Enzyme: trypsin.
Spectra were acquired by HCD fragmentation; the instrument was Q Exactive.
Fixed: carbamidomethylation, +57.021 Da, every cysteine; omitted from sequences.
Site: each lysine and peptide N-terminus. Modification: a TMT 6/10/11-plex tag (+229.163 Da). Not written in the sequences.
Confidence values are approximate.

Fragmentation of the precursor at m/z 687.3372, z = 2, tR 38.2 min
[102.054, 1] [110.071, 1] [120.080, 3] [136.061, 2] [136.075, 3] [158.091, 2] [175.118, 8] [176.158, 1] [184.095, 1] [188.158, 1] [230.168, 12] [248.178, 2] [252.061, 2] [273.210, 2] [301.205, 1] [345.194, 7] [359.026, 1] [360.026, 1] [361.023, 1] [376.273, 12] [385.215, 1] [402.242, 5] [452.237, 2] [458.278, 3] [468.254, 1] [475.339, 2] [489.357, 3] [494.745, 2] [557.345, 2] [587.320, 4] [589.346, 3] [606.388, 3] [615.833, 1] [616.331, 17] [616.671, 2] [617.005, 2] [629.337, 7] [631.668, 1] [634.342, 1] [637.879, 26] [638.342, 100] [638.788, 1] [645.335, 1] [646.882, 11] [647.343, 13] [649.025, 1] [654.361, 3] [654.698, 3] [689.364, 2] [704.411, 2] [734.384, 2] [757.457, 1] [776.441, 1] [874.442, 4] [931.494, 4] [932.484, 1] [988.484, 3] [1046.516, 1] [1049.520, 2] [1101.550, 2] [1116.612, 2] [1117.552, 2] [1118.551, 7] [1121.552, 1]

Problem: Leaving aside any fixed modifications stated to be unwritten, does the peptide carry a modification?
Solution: Yes. Present: phosphorylation on T6.

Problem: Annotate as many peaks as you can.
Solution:
y1+ +R: 175.12
y4+ +GGL: 402.24
b1+ +D: 345.19
b2+ +L: 458.28
b3+ +E: 587.32
b4+ +F: 734.38
y1-NH3+: 158.09
y4-NH3+: 385.22
y7-H3PO4+: 689.36
y9-H3PO4+: 931.49
b6-H3PO4+: 874.44
b8-H3PO4+: 988.48
p-H3PO4++: 638.34
immonium E: 102.05
immonium F: 120.08
intact tag: 230.17

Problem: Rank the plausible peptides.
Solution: DLEFGT[Phospho]GGLR
Est. probability: 99%

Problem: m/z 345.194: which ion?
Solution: Ion b1+ is the peak at m/z 345.194: the first residue (D), charge 1+.

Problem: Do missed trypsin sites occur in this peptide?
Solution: None.